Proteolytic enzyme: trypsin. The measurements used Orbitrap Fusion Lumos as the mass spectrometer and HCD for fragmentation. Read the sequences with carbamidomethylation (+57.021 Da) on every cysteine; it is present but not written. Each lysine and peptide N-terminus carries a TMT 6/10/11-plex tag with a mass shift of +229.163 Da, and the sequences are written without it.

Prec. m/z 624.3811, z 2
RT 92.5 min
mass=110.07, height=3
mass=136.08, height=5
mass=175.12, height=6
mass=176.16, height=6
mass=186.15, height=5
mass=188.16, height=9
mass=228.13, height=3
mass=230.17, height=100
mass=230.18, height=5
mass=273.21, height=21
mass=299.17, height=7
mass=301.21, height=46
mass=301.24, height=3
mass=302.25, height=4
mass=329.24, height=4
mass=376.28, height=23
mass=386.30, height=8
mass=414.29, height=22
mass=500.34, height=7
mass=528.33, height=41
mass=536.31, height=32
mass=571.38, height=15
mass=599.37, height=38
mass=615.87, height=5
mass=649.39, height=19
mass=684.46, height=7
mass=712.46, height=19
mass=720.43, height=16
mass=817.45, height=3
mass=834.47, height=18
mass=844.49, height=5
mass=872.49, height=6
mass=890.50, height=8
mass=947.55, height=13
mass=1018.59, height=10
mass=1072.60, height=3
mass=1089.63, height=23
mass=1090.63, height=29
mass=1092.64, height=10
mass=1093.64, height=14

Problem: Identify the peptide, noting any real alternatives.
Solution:
1. ALNALCK: 99%

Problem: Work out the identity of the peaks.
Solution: 228.13 int(LN), 230.17 tag ion, 273.21 a1, 299.17 int(LNA), 301.21 b1, 376.28 y1, 386.30 a2, 414.29 b2, 500.34 a3, 528.33 b3, 536.31 y2, 571.38 a4, 599.37 b4, 615.87 prec-NH3++, 649.39 y3, 684.46 a5, 712.46 b5, 720.43 y4, 817.45 y5-NH3, 834.47 y5, 844.49 a6, 872.49 b6, 947.55 y6